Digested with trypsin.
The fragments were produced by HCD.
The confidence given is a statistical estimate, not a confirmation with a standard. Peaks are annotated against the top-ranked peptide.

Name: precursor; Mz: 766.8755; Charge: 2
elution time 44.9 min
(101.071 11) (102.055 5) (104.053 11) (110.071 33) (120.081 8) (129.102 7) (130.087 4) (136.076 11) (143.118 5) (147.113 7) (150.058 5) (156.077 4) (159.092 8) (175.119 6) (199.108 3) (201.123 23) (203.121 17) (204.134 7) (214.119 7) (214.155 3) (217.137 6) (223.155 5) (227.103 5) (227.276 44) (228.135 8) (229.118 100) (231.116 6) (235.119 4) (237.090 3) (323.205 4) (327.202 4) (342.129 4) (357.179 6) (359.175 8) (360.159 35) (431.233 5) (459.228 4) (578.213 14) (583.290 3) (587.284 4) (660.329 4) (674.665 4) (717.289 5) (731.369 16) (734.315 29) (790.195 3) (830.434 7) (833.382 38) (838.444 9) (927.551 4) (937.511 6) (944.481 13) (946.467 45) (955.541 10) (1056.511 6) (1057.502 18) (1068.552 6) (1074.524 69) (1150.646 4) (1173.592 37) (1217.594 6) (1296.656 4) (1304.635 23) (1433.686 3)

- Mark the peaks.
  150.058 → y(1) +M
237.090 → y(2) +S
578.213 → y(5) +PED
734.315 → y(6) +R
833.382 → y(7) +V
946.467 → y(8) +I
1074.524 → y(9) +Q
1173.592 → y(10) +V
1304.635 → y(11) +M
1433.686 → y(12) +E
229.118 → b(2) +VE
360.159 → b(3) +M
459.228 → b(4) +V
587.284 → b(5) +Q
955.541 → b(8) +IVR
1296.656 → b(11) +PED
717.289 → y(6)-NH3
1056.511 → y(9)-H2O
1057.502 → y(9)-NH3
201.123 → a(2)
431.233 → a(4)
927.551 → a(8)
199.108 → PE-CO internal
203.121 → MV-CO internal
227.103 → PE internal
228.135 → VQ internal
231.116 → MV internal
342.129 → PED internal
359.175 → MVQ internal
101.071 → imm. Q
102.055 → imm. E
104.053 → imm. M

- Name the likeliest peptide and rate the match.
  VEMVQIVRPEDSM
Match probability: 0.99
Alternative assignments: none close

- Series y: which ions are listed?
  y1, y2, y5, y6, y7, y8, y9, y10, y11 and y12.